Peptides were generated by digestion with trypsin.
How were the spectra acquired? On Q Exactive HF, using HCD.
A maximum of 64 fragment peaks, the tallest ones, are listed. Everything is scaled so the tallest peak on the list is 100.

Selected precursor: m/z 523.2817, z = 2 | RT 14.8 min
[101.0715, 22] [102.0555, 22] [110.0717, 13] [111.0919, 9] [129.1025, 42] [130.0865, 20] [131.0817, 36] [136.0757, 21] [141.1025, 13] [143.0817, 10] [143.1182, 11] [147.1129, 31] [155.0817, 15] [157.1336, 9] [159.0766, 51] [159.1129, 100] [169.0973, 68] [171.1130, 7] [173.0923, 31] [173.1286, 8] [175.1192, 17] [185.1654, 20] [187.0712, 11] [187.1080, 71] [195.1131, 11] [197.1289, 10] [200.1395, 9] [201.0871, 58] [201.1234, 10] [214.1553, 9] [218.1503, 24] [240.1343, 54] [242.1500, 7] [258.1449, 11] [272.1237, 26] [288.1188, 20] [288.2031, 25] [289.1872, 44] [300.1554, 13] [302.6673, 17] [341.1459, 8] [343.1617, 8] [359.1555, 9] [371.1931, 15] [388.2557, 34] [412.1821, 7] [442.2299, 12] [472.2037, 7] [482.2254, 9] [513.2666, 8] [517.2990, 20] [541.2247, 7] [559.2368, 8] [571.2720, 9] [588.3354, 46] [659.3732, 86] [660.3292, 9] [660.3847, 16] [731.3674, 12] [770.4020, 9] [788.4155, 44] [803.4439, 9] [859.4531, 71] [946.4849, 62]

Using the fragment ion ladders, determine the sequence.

The neutral mass calculated from the precursor m/z 523.2817 and charge 2+ is 1044.549 Da.

y ions: C-terminus first, starting mass water plus a proton (19.018):
y1 147.1129: +128.0951 = K
y2 218.1503: +71.0374 = A
y3 289.1872: +71.0369 = A
y4 388.2557: +99.0685 = V
y5 517.2990: +129.0433 = E
y6 588.3354: +71.0364 = A
y7 659.3732: +71.0378 = A
y8 788.4155: +129.0423 = E
y9 859.4531: +71.0376 = A
y10 946.4849: +87.0318 = S
From the end of the y ladder to the whole peptide (MH+): 99.07 = V

With a proton (1.007) as the starting point, the b ladder from the N-terminus reads:
b2 187.1080: +186.1007 = maybe S + V; order not shown
b3 258.1449: +71.0369 = A

The peptide assignment is VSAEAAEVAAK, for which the calculated mass is 1044.545 Da.

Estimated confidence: 99%
Marked peaks:
* 102.0555 = E immonium
* 129.1025 = y1-H2O
* 130.0865 = y1-NH3
* 131.0817 = SA-CO internal
* 143.0817 = AA internal
* 143.1182 = VA-CO internal
* 147.1129 = y1
* 159.0766 = SA internal
* 159.1129 = a2
* 169.0973 = b2-H2O
* 171.1130 = VA internal
* 173.0923 = AE-CO internal
* 187.1080 = b2
* 200.1395 = y2-H2O
* 201.0871 = AE internal
* 201.1234 = y2-NH3
* 218.1503 = y2
* 240.1343 = b3-H2O
* 242.1500 = VAA internal
* 258.1449 = b3
* 272.1237 = AEA internal
* 288.1188 = SAE internal
* 289.1872 = y3
* 300.1554 = AEV internal
* 343.1617 = AEAA internal
* 359.1555 = SAEA internal
* 371.1931 = AAEV internal
* 388.2557 = y4
* 517.2990 = y5
* 588.3354 = y6
* 659.3732 = y7
* 770.4020 = y8-H2O
* 788.4155 = y8
* 859.4531 = y9
* 946.4849 = y10